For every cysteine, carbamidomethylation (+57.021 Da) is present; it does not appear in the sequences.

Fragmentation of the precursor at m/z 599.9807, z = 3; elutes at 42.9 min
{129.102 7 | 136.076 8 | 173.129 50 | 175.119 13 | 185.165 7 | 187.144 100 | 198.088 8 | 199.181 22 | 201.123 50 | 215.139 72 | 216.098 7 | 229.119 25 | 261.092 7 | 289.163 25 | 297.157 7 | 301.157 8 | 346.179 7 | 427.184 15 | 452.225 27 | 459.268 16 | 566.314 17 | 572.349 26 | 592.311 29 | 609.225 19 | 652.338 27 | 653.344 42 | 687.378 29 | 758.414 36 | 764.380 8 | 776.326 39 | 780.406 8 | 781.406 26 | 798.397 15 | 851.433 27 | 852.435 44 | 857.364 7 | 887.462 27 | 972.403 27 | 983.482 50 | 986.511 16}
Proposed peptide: WSALKTLM(ox)AQSIYGGR (fairly high, 90%)
Mods: oxidation on M8
Chemical formula: C80H128N22O23S
Intensity explained: 16%
Bond coverage: 7 of 15
From protein: Cytoplasmic dynein 1 heavy chain 1 (DYNC1H1, Q14204)
Measured neutral mass: 1796.920 Da
Order not fixed by the main ion series: W1-T6, L7-M8, S11-I12
Fragment matches:
687.378 b6
452.225 y4
652.338 y6
851.433 y8
289.163 y3
175.119 y1
780.406 y7
136.076 immonium Y

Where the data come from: The biological material was derived from Homo sapiens. Fragmentation: HCD.